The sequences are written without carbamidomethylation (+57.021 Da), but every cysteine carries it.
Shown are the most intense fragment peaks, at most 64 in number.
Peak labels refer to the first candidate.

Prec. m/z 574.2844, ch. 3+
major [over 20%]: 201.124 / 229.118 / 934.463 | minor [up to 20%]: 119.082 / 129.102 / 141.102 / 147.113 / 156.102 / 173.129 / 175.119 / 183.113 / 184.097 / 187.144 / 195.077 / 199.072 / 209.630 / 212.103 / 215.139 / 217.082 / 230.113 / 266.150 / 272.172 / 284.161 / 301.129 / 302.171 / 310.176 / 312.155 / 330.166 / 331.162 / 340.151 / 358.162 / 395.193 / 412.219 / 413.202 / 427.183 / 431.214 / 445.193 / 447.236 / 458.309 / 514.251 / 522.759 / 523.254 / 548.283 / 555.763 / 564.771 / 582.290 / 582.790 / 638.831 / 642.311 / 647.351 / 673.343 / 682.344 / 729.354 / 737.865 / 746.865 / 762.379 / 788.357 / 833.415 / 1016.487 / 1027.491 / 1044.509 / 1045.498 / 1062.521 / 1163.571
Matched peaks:
y_1-H2O: 129.102
y_1: 147.113
int. LT-CO: 187.144
int. ES-H2O: 199.072
a_2: 201.124
int. TQ-H2O: 212.103
int. LT: 215.139
int. ES: 217.082
b_2: 229.118
int. TQ: 230.113
int. SLT-H2O: 284.161
int. HY: 301.129
int. SLT: 302.171
y_2: 310.176
a_3: 330.166
int. TQT: 331.162
b_3-H2O: 340.151
b_3: 358.162
b_4-H2O: 427.183
int. ESLT: 431.214
b_4: 445.193
y_3: 447.236
y_9-H2O²⁺: 522.759
y_9-NH3²⁺: 523.254
y_4: 548.283
y_10²⁺: 582.290
y_10²⁺ iso1: 582.790
y_11²⁺: 638.831
y_5: 647.351
y_12-H2O²⁺: 673.343
y_12²⁺: 682.344
y_13-H2O²⁺: 737.865
y_13²⁺: 746.865
y_6: 762.379
y_7: 833.415
y_8: 934.463
y_9-H2O: 1044.509
y_9-NH3: 1045.498
y_9: 1062.521
y_10: 1163.571
Candidates: {"DLESLTQTADVTHYK": "confident"}
Monoisotopic mass: 1719.8315 Da | Precursor error: -0.1 ppm | Measured neutral mass: 1719.831 Da | Order not shown by the fragments: D1-L2

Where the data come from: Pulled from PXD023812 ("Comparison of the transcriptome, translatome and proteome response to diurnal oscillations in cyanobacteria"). In terms of species, the sample is from Synechocystis sp. PCC 6803 substr. GT-I. The sample: strain: PCC 6803 substrain GT-I; material: cells; medium: BG-11; setting: turbidostat photobioreactor, artificial day-night light regime, 7% CO2. The digestion used trypsin. Mass spectrometer Q Exactive HF, fragmentation HCD.